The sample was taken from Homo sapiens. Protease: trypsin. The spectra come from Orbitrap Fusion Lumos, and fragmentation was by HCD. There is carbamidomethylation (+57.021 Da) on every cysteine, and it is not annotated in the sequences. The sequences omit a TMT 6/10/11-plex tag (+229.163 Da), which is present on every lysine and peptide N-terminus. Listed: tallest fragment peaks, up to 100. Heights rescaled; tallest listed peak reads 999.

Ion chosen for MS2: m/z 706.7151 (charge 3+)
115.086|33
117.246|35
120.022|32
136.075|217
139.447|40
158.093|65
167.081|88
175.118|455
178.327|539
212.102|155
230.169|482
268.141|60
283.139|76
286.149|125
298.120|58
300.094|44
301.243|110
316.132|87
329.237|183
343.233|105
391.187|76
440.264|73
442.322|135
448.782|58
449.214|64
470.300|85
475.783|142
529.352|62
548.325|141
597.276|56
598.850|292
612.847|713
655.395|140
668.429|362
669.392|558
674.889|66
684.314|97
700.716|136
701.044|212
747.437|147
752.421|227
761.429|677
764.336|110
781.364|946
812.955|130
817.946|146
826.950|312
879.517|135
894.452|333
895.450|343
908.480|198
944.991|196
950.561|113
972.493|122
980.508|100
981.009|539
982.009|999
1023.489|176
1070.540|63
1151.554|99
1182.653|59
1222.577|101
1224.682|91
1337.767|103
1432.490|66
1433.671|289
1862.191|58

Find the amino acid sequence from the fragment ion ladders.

At charge 3+, a precursor m/z of 706.7151 gives a neutral mass of 2117.123 Da.

y ions: C-terminus first, starting mass water plus a proton (19.018):
y1 175.118: +156.100 = R
y ion 597.276: +422.158 = an unassigned stretch
y ion 684.314: +87.038 = S
y ion 781.364: +97.050 = P
y ion 894.452: +113.088 = L/I
y ion 1023.489: +129.037 = E
y ion 1151.554: +128.065 = Q
y ion 1222.577: +71.023 = A
y ion 1433.671: +211.094 = a gap, perhaps N + P
From the final y ion to the whole peptide (MH+): 684.46 = an unassigned stretch

From the N-terminus, the b series, with one proton (1.007) as its origin:
b1 329.237: +328.230 = V with the terminal +229.16
b2 442.322: +113.085 = L/I
b3 529.352: +87.030 = S
b ion 1224.682: +695.330 = an unassigned stretch
b ion 1337.767: +113.085 = L/I

b 529.352 plus y 1433.671 differs from the neutral mass plus two protons by 156.12 = R

What the steps support is VLSR[gap 211.094]AQELPS[gap 422.158]R; they leave the rest open. Leu and Ile weigh the same, so both are written L.

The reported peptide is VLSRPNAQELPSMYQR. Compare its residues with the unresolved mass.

211.094: PN, 211.096 by calculation
422.158: MYQ, 422.162 by calculation
Calculated mass 2117.125 Da; observed 2117.123 Da.

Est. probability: 0.99
Labelled peaks:
175.118 y1
597.276 y4
684.314 y5
781.364 y6
391.187 y6++
894.452 y7
1023.489 y8
1151.554 y9
1222.577 y10
1433.671 y12
895.450 y15++
329.237 b1
442.322 b2
529.352 b3
343.233 b4++
448.782 b6++
548.325 b8++
1224.682 b9
612.847 b9++
1337.767 b10
669.392 b10++
761.429 b12++
826.950 b13++
908.480 b14++
158.093 y1-NH3
286.149 y2-NH3
449.214 y3-NH3
764.336 y6-NH3
668.429 b4-NH3
879.517 b6-NH3
440.264 b6-NH3++
950.561 b7-NH3
475.783 b7-NH3++
752.421 b12-H2O++
817.946 b13-H2O++
301.243 a1
700.716 parent-H2O+++
701.044 parent-NH3+++
212.102 internal PN
283.139 internal PNA
298.120 internal PSM-H2O
316.132 internal PSM
136.075 Y immonium
230.169 tag ion